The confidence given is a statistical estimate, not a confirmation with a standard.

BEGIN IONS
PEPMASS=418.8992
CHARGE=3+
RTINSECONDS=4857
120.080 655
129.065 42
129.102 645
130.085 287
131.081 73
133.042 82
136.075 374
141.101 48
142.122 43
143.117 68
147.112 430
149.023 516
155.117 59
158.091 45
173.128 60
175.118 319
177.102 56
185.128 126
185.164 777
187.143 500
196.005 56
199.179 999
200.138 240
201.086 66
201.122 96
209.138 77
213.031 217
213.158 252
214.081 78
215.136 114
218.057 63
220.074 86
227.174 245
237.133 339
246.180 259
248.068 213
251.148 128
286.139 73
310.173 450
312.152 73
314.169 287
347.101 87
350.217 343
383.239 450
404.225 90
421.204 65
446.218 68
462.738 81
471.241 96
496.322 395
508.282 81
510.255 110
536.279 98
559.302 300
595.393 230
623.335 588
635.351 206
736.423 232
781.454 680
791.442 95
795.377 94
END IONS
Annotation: 129.102 is y1-18, 130.085 is y1-17, 133.042 is C(cam) immonium, 147.112 is y1, 199.179 is a2, 227.174 is b2, 246.180 is y2, 286.139 is int(GEV), 347.101 is int(C(cam)GE), 350.217 is int(VIH), 383.239 is y3, 471.241 is y8(2+), 496.322 is y4, 595.393 is y5, 781.454 is y7
Interpretation: ILSC(cam)GEVIHVK
Assignment confidence: 99%
PTMs: carbamidomethylation on C4
Formula: C55H95N15O16S
Mass error: -3.5 ppm
Explained intensity: 38%
Cleavages seen: 8 of 10
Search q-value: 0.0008
From protein: Inorganic pyrophosphatase 2, mitochondrial (PPA2, Q9H2U2)
Position in protein: 177-187
Measured neutral mass: 1253.676 Da

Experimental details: Organisms in this study: Homo sapiens and Mus musculus. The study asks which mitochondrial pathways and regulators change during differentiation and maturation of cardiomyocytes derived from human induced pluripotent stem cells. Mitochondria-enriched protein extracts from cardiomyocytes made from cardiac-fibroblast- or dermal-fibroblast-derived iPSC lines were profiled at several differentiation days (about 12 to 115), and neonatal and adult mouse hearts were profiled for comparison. Sample conditions: material: iPSC-derived cardiomyocytes; time: day 40 of differentiation; extract: mitochondria-enriched protein extract. Proteins were digested with trypsin. Instrument for these spectra: Q Exactive.